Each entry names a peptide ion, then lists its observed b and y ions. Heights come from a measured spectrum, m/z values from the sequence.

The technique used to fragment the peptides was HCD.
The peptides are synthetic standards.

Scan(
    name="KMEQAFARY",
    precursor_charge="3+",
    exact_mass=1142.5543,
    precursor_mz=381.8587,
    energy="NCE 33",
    ions=[
    (182.081,259,"y1"),
    (260.143,133,"b2"),
    (278.648,31,"y4^2"),
    (338.182,114,"y2"),
    (389.185,137,"b3"),
    (409.219,999,"y3"),
    (517.244,92,"b4"),
    (556.288,805,"y4"),
    (588.281,40,"b5"),
    (627.325,150,"y5")
]
)

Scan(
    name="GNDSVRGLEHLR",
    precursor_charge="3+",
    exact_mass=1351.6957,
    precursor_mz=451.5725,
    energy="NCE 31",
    ions=[
    (172.072,184,"b2"),
    (175.119,190,"y1"),
    (213.135,154,"y3^2"),
    (277.656,26,"y4^2"),
    (287.099,32,"b3"),
    (288.203,154,"y2"),
    (334.198,10,"y5^2"),
    (362.709,23,"y6^2"),
    (374.131,4,"b4"),
    (425.262,290,"y3"),
    (440.759,165,"y7^2"),
    (490.293,294,"y8^2"),
    (533.257,3,"b10^2"),
    (533.809,636,"y9^2"),
    (554.305,168,"y4"),
    (591.323,999,"y10^2"),
    (648.344,25,"y11^2"),
    (667.389,11,"y5"),
    (686.322,8,"b7"),
    (724.410,68,"y6"),
    (799.406,8,"b8"),
    (928.448,10,"b9")
]
)

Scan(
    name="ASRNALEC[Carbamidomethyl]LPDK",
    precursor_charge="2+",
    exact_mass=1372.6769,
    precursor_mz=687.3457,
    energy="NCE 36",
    ions=[
    (147.113,413,"y1"),
    (159.076,47,"b2"),
    (262.140,291,"y2"),
    (315.178,33,"b3"),
    (359.193,999,"y3"),
    (429.220,55,"b4"),
    (472.277,60,"y4"),
    (556.779,44,"b10^2"),
    (613.342,207,"b6"),
    (742.384,552,"b7"),
    (874.434,209,"y7"),
    (902.415,620,"b8"),
    (1015.499,636,"b9"),
    (1112.552,306,"b10"),
    (1227.579,137,"b11")
]
)

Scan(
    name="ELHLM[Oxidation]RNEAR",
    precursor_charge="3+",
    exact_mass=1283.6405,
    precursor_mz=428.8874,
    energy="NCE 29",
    ions=[
    (175.119,314,"y1"),
    (246.156,626,"y2"),
    (323.175,202,"y5^2"),
    (375.199,54,"y3"),
    (380.193,305,"b3"),
    (396.693,324,"y6^2"),
    (453.235,999,"y7^2"),
    (489.242,63,"y4"),
    (521.764,833,"y8^2"),
    (578.306,44,"y9^2")
]
)

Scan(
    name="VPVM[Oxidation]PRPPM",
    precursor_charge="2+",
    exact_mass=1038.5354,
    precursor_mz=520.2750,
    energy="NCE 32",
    ions=[
    (150.058,311,"y1"),
    (197.128,999,"b2"),
    (247.111,245,"y2"),
    (296.197,95,"b3"),
    (344.164,821,"y3"),
    (372.680,133,"y6^2"),
    (443.232,64,"b4"),
    (470.741,690,"y8^2"),
    (500.265,109,"y4")
]
)

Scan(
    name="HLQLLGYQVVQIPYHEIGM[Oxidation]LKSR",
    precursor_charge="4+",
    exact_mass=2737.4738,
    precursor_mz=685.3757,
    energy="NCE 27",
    ions=[
    (175.119,16,"y1"),
    (251.150,60,"b2"),
    (262.151,16,"y2"),
    (303.192,17,"b5^2"),
    (331.703,65,"b6^2"),
    (354.197,7,"y6^2"),
    (379.209,30,"b3"),
    (413.235,224,"b7^2"),
    (449.568,89,"y11^3"),
    (475.260,8,"y8^2"),
    (477.264,216,"b8^2"),
    (487.262,38,"y12^3"),
    (492.293,117,"b4"),
    (526.798,289,"b9^2"),
    (529.949,27,"y13^3"),
    (543.790,61,"y9^2"),
    (562.971,134,"y14^3"),
    (576.332,99,"b10^2"),
    (595.994,33,"y15^3"),
    (605.377,207,"b5"),
    (625.322,29,"y10^2"),
    (638.680,29,"y16^3"),
    (640.344,22,"b16^3"),
    (640.362,22,"b11^2"),
    (662.398,480,"b6"),
    (673.848,999,"y11^2"),
    (696.904,31,"b12^2"),
    (707.387,34,"y6"),
    (730.390,312,"y12^2"),
    (749.737,11,"y19^3"),
    (787.431,18,"y20^3"),
    (794.419,518,"y13^2"),
    (820.471,25,"y7"),
    (825.462,206,"b7"),
    (826.451,109,"b21^3"),
    (843.953,687,"y14^2"),
    (893.488,444,"y15^2"),
    (949.514,90,"y8"),
    (953.520,352,"b8"),
    (957.517,84,"y16^2"),
    (1052.589,211,"b9"),
    (1067.559,28,"y18^2"),
    (1086.572,14,"y9"),
    (1151.657,41,"b10"),
    (1279.716,32,"b11"),
    (1346.688,54,"y11")
]
)